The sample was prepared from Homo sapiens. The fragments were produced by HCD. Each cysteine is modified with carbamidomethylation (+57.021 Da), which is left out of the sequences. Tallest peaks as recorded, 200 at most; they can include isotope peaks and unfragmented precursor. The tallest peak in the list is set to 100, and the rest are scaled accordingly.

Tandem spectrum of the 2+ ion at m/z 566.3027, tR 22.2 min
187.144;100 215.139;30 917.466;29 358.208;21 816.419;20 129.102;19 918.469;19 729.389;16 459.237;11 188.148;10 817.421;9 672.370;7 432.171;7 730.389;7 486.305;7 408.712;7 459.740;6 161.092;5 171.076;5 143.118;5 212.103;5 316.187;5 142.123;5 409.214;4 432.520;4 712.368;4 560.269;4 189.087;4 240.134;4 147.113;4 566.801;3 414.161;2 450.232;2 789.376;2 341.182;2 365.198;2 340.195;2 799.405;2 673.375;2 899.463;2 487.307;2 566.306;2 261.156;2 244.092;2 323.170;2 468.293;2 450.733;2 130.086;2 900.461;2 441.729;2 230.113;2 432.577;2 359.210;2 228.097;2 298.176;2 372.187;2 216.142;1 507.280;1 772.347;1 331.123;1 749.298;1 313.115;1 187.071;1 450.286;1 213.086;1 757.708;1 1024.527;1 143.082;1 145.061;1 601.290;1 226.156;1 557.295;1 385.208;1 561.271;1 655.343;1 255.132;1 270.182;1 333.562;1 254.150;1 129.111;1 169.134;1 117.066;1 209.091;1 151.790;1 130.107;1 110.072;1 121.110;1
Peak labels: int(SG-CO) (117.066), y1-H2O (129.102), y1-NH3 (130.086), y1-H2O isotope (130.107), int(SG) (145.061), y1 (147.113), int(TS-CO) (161.092), int(TS-H2O) (171.076), int(GE) (187.071), a2 (187.144), a2 isotope (188.148), int(TS) (189.087), int(PN) (212.103), b2 (215.139), b2 isotope (216.142), int(KP) (226.156), int(GGE) (244.092), y2 (261.156), b3-H2O (298.176), b3 (316.187), int(SGGE) (331.123), y3-H2O (340.195), y3-NH3 (341.182), y3 (358.208), y3 isotope (359.210), y7²⁺ (365.198), int(GGEK) (372.187), b4-H2O (385.208), y8²⁺ (408.712), y8²⁺ isotope (409.214), y9-H2O²⁺ (450.232), y9-H2O²⁺ isotope (450.733), y9²⁺ (459.237), y9²⁺ isotope (459.740), y4-H2O (468.293), y4 (486.305), y4 isotope (487.307), precursor-H2O²⁺ (557.295), precursor²⁺ (566.306), y6-NH3 (655.343), y6 (672.370), y6 isotope (673.375), y7-NH3 (712.368), y7 (729.389), y7 isotope (730.389), y8 (816.419), y8 isotope (817.421), y9-H2O (899.463), y9-H2O isotope (900.461), y9 (917.466), y9 isotope (918.469)
Potential peptides:
1. TLTSGGEKPNK [almost certain, 99%]
Modified residues: none
Molecular formula: C47H82N14O18
Explained intensity: 85%
Organism: Homo sapiens
Measured neutral mass: 1130.591 Da